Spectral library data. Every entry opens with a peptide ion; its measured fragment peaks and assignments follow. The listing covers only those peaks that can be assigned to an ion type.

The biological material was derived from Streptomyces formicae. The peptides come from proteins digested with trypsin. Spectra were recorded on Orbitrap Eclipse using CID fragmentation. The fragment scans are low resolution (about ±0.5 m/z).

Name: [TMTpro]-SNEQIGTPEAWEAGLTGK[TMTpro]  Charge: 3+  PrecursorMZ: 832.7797
[451.42,29] "y1"
[508.39,100] "y2"
[509.35,12] "y2+i"
[609.43,63] "y3"
[610.32,10] "y3+i"
[704.43,7] "y4-H2O"
[722.52,16] "y4"
[731.97,6] "y11²⁺"
[759.40,22] "b11²⁺"
[763.36,7] "b4"
[779.58,25] "y5"
[802.03,7] "y13-H2O²⁺"
[814.94,16] "b12-H2O²⁺"
[850.61,14] "y6"
[859.49,18] "b13²⁺ or b5-NH3"
[876.52,19] "b5"
[887.92,54] "b14²⁺"
[944.48,57] "b15²⁺"
[986.02,18] "b16-H2O²⁺"
[995.02,96] "b16²⁺"
[1034.55,58] "b7"
[1035.53,16] "b7+i"
[1165.62,10] "y8"
[1331.67,11] "b10"
Probability: 99%

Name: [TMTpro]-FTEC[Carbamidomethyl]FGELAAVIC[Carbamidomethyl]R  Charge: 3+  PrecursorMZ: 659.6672
[335.09,27] "y2"
[448.24,74] "y3"
[449.21,13] "y3+i"
[523.81,15] "b6²⁺"
[547.32,65] "y4"
[548.40,15] "y4+i"
[568.39,6] "y10²⁺"
[588.37,98] "b7²⁺"
[618.38,82] "y5"
[619.34,17] "y5+i"
[644.76,49] "b8²⁺"
[680.38,86] "b9²⁺"
[682.35,7] "b3"
[689.43,72] "y6"
[690.46,8] "y6+i"
[715.85,100] "b10²⁺"
[765.41,90] "b11²⁺"
[802.52,20] "y7"
[821.93,46] "b12²⁺"
[842.42,15] "b4"
[914.52,28] "y8-NH3"
[988.53,6] "y9"
[989.50,21] "b5"
[1175.53,22] "b7"
[1176.61,8] "b7+i"
Probability: 99%

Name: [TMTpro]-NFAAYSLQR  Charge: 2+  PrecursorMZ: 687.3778
[419.30,8] "b1"
[619.32,18] "b3-H2O"
[637.22,33] "b3"
[666.45,89] "y5"
[667.34,6] "y5+i"
[678.47,100] "precursor-H2O²⁺"
[708.41,8] "b4"
[871.43,11] "b5"
[955.50,6] "y8"
[956.47,5] "y8+i"
[958.41,7] "b6"
[1199.67,11] "b8"
Probability: 99%